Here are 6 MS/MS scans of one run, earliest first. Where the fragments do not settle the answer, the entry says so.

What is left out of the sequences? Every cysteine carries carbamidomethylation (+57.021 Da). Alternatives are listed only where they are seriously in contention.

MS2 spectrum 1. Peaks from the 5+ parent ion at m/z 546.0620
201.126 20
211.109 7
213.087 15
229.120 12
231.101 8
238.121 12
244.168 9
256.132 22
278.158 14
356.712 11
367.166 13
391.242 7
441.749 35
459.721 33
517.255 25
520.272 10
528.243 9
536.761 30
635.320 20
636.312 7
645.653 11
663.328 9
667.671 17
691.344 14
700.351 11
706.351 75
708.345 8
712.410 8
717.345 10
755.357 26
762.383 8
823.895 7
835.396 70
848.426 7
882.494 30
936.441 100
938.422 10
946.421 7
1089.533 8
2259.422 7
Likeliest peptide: VETSCSQCGAHLGHIFDDGPRPTGK
Probability: 60%
Also possible: none close
Fragment ions:
201.126 20 a2+
211.109 7 b2-H2O+
213.087 15 ?
229.120 12 b2+
231.101 8 ?
238.121 12 ?
244.168 9 ?
256.132 22 ?
278.158 14 ?
356.712 11 y7++
367.166 13 ?
391.242 7 ?
441.749 35 ?
459.721 33 ?
517.255 25 ?
520.272 10 ?
528.243 9 ?
536.761 30 y10-NH3++
635.320 20 ?
636.312 7 ?
645.653 11 y18+++
663.328 9 ?
667.671 17 ?
691.344 14 ?
700.351 11 ?
706.351 75 ?
708.345 8 ?
712.410 8 y7+
717.345 10 y20+++
755.357 26 ?
762.383 8 ?
823.895 7 ?
835.396 70 ?
848.426 7 ?
882.494 30 ?
936.441 100 ?
938.422 10 ?
946.421 7 ?
1089.533 8 y10+
2259.422 7 ?
Likely interfering peptide: GPTEADELMK/2 at m/z 545.77, with 256.132: b3+ | 391.242: y3+ | 706.351: y6+ | 936.441: y8+

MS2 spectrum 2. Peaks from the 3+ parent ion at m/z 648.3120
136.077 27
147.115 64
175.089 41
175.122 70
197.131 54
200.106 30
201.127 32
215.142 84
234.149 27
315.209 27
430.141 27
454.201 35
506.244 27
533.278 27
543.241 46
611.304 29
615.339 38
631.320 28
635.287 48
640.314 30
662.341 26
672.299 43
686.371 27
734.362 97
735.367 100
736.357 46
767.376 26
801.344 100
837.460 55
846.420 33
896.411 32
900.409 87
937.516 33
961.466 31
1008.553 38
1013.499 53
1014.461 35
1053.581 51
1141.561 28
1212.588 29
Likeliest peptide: ELNDMQAQLVEECAHR
Probability: 90%
Also possible: none close
Mods: only the fixed ones; Chemical formula: C78H127N25O29S2; Bond coverage: 8 of 15
Fragment ions:
136.077 27 ?
147.115 64 ?
175.089 41 ?
175.122 70 y1+
197.131 54 ?
200.106 30 ?
201.127 32 ?
215.142 84 a2+
234.149 27 ?
315.209 27 ?
430.141 27 ?
454.201 35 b4-H2O+
506.244 27 ?
533.278 27 ?
543.241 46 ?
611.304 29 ?
615.339 38 ?
631.320 28 ?
635.287 48 ?
640.314 30 ?
662.341 26 ?
672.299 43 y5+
686.371 27 ?
734.362 97 ?
735.367 100 ?
736.357 46 y12++
767.376 26 ?
801.344 100 y6+
837.460 55 ?
846.420 33 ?
896.411 32 ?
900.409 87 y7+
937.516 33 ?
961.466 31 ?
1008.553 38 ?
1013.499 53 y8+
1014.461 35 ?
1053.581 51 ?
1141.561 28 y9+
1212.588 29 y10+

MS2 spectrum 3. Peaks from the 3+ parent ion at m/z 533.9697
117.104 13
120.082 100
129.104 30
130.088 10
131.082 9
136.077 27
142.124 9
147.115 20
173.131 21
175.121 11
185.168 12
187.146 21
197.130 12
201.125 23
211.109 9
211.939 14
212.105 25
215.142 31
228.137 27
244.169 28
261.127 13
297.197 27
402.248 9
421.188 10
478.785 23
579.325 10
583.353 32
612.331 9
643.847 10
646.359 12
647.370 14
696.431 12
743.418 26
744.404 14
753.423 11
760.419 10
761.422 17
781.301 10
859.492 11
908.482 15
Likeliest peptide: ITVEYLQHIVEQK
Probability: 90%
Also possible: none close
Mods: none; Chemical formula: C73H118N18O22; Bond coverage: 5 of 12; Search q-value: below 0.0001
Fragment ions:
117.104 13 ?
120.082 100 ?
129.104 30 y1-H2O+
130.088 10 y1-NH3+
131.082 9 ?
136.077 27 imm Y
142.124 9 ?
147.115 20 y1+
173.131 21 ?
175.121 11 ?
185.168 12 ?
187.146 21 a2+
197.130 12 b2-H2O+
201.125 23 ?
211.109 9 ?
211.939 14 ?
212.105 25 ?
215.142 31 b2+
228.137 27 ?
244.169 28 ?
261.127 13 ?
297.197 27 ?
402.248 9 ?
421.188 10 ?
478.785 23 ?
579.325 10 y9++
583.353 32 ?
612.331 9 ?
643.847 10 y10++
646.359 12 ?
647.370 14 ?
696.431 12 ?
743.418 26 ?
744.404 14 ?
753.423 11 y6+
760.419 10 ?
761.422 17 ?
781.301 10 ?
859.492 11 ?
908.482 15 ?

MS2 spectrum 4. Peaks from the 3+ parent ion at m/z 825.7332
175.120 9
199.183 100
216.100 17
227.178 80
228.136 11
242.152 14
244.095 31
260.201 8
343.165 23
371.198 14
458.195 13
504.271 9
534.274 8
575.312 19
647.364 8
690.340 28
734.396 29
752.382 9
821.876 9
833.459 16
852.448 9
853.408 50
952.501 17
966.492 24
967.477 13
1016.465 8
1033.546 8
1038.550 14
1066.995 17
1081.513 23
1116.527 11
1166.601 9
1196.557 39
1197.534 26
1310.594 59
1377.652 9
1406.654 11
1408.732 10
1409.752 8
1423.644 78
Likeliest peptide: NEVTLEFHQNDDAEVSLMEVR
Probability: 99%
Also possible: none close
Mods: none; Chemical formula: C104H163N29O39S; Bond coverage: 11 of 20; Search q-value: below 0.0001
Fragment ions:
175.120 9 y1+
199.183 100 ?
216.100 17 a2+
227.178 80 ?
228.136 11 ?
242.152 14 ?
244.095 31 b2+
260.201 8 ?
343.165 23 b3+
371.198 14 ?
458.195 13 ?
504.271 9 ?
534.274 8 y4+
575.312 19 ?
647.364 8 y5+
690.340 28 ?
734.396 29 y6+
752.382 9 ?
821.876 9 y14++
833.459 16 y7+
852.448 9 ?
853.408 50 ?
952.501 17 ?
966.492 24 ?
967.477 13 ?
1016.465 8 y17++
1033.546 8 y9+
1038.550 14 ?
1066.995 17 y18++
1081.513 23 b9-NH3+
1116.527 11 y19++
1166.601 9 ?
1196.557 39 ?
1197.534 26 ?
1310.594 59 b11-NH3+
1377.652 9 y12+
1406.654 11 ?
1408.732 10 ?
1409.752 8 ?
1423.644 78 ?

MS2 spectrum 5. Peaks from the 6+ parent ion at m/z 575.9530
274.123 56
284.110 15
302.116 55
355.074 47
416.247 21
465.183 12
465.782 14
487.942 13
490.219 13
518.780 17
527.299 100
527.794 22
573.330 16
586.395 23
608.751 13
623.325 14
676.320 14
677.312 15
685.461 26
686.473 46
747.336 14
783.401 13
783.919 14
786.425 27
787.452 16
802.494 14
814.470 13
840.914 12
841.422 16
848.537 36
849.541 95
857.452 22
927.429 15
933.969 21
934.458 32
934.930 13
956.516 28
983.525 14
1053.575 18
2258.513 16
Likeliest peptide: ANEFHDVNCEVVAVSVDSHFSHLAWINTPR
Probability: 60%
Also possible: none close
Fragment ions:
274.123 56 ?
284.110 15 ?
302.116 55 ?
355.074 47 ?
416.247 21 ?
465.183 12 ?
465.782 14 ?
487.942 13 ?
490.219 13 ?
518.780 17 ?
527.299 100 ?
527.794 22 ?
573.330 16 ?
586.395 23 ?
608.751 13 ?
623.325 14 ?
676.320 14 ?
677.312 15 ?
685.461 26 ?
686.473 46 ?
747.336 14 ?
783.401 13 y13++
783.919 14 ?
786.425 27 y6+
787.452 16 ?
802.494 14 ?
814.470 13 ?
840.914 12 y14++
841.422 16 y14++ 13C
848.537 36 ?
849.541 95 ?
857.452 22 ?
927.429 15 ?
933.969 21 y16++
934.458 32 ?
934.930 13 ?
956.516 28 ?
983.525 14 ?
1053.575 18 ?
2258.513 16 ?

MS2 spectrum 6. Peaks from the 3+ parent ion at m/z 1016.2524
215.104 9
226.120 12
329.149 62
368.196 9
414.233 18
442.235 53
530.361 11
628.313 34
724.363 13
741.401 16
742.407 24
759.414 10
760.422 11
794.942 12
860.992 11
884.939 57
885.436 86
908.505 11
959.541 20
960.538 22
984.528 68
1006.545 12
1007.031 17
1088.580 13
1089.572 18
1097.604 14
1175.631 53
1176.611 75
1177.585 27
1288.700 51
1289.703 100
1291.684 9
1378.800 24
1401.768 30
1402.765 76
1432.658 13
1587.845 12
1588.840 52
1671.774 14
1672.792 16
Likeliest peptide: DVTLSKPSFARTVLWNPEDLIPLPIPK
Probability: 60%
Also possible: none close
Fragment ions:
215.104 9 b2+
226.120 12 ?
329.149 62 ?
368.196 9 ?
414.233 18 ?
442.235 53 ?
530.361 11 ?
628.313 34 ?
724.363 13 ?
741.401 16 b7+
742.407 24 ?
759.414 10 ?
760.422 11 ?
794.942 12 ?
860.992 11 ?
884.939 57 ?
885.436 86 ?
908.505 11 b16++
959.541 20 ?
960.538 22 ?
984.528 68 ?
1006.545 12 ?
1007.031 17 ?
1088.580 13 ?
1089.572 18 ?
1097.604 14 ?
1175.631 53 ?
1176.611 75 ?
1177.585 27 ?
1288.700 51 b23-NH3++
1289.703 100 ?
1291.684 9 ?
1378.800 24 ?
1401.768 30 ?
1402.765 76 b13+
1432.658 13 ?
1587.845 12 ?
1588.840 52 ?
1671.774 14 ?
1672.792 16 ?

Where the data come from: Taxon: Homo sapiens. Recorded for this sample: strain: HK-2; material: cells. Protease for the digest: trypsin. Instrument: Q Exactive, HCD.